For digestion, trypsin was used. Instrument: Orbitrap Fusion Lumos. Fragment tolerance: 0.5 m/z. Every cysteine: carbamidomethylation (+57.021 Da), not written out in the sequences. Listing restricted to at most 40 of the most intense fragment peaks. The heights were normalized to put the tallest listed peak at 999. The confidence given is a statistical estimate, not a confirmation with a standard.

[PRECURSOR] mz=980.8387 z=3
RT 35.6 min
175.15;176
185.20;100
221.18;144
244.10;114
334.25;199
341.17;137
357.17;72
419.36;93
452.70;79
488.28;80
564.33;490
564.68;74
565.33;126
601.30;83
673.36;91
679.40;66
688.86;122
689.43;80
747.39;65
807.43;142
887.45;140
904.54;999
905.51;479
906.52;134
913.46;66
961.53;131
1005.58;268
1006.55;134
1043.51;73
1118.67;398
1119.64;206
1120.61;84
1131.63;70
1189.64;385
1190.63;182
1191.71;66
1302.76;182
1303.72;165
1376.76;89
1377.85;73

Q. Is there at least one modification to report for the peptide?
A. No modifications to list.

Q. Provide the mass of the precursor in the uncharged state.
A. It comes to 2939.494 Da, via (m/z − 1.00728) × 3.

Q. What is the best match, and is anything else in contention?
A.
  YGLLNESQDKLDYVLALTPQDFLER, probability 0.99

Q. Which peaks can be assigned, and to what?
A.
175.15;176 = y1
185.20;100 = none
221.18;144 = b2
244.10;114 = none
334.25;199 = b3
341.17;137 = none
357.17;72 = none
419.36;93 = a4
452.70;79 = y7^2
488.28;80 = none
564.33;490 = y4
564.68;74 = none
565.33;126 = none
601.30;83 = none
673.36;91 = b6-17
679.40;66 = y5
688.86;122 = b12^2
689.43;80 = none
747.39;65 = none
807.43;142 = y6
887.45;140 = b8-18 or y7-17
904.54;999 = y7
905.51;479 = none
906.52;134 = none
913.46;66 = none
961.53;131 = none
1005.58;268 = y8
1006.55;134 = y8 13C
1043.51;73 = none
1118.67;398 = y9
1119.64;206 = y9 13C
1120.61;84 = none
1131.63;70 = none
1189.64;385 = y10
1190.63;182 = none
1191.71;66 = none
1302.76;182 = y11
1303.72;165 = y11 13C
1376.76;89 = b12
1377.85;73 = b12 13C

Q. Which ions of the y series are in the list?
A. y1, y4, y5, y6, y7, y8, y9, y10 and y11.

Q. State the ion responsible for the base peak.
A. Assignment for m/z 904.54: y7, i.e. the last 7 residues (PQDFLER), charge 1+.

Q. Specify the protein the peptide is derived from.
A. Uncharacterized protein (CHLRE_08g359750v5, A8JGF8), residues 85 to 109 (not unique: other genes encoding it, 1).

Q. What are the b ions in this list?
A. b2, b3 and b12.